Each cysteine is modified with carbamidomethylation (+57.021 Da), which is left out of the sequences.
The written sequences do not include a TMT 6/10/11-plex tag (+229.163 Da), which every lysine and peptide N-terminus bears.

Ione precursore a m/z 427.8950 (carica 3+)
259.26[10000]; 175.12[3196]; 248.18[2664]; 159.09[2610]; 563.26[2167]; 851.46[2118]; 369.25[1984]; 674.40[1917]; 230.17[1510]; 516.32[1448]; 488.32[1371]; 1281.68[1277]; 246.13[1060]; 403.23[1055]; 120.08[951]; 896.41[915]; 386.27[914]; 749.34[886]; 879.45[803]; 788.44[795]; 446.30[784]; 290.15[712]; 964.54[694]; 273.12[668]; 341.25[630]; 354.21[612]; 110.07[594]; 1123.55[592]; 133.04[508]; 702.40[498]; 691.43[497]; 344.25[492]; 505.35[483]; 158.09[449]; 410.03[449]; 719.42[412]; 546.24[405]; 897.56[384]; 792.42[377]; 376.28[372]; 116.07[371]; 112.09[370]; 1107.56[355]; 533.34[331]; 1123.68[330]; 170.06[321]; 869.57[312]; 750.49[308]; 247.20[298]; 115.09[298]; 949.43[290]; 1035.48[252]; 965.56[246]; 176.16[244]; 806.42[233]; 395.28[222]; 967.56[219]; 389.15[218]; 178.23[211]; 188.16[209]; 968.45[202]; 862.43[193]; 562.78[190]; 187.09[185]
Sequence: RFWCIDR
Probability: 0.99
Modified residues: only the fixed ones
Elemental formula: C55[13C]4H89N16[15N]O13S
Monoisotopic mass: 1280.6651 Da
Precursor error: -1.5 ppm
Bond coverage: 6 of 6
Order taken from the database: none
Peak assignments:
175.12  y1
159.09  Imm-W
563.26  y4
851.46  a4
230.17  intact tag
516.32  b2-NH3
1281.68  precursor
403.23  y3
120.08  Imm-F
896.41  y6
386.27  b1
749.34  y5
879.45  b4
290.15  y2
273.12  y2-NH3
133.04  Imm-C(cam)
702.40  b3-NH3
691.43  a3
505.35  a2
158.09  y1-NH3
719.42  b3
546.24  y4-NH3
112.09  Imm-R-NH3
1107.56  b6
533.34  b2
389.15  int(CID)
862.43  b4-NH3

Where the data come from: Sample: Bacillus subtilis PY79. The protein sample was treated with trypsin for digestion. The instrument in this experiment was Orbitrap Fusion.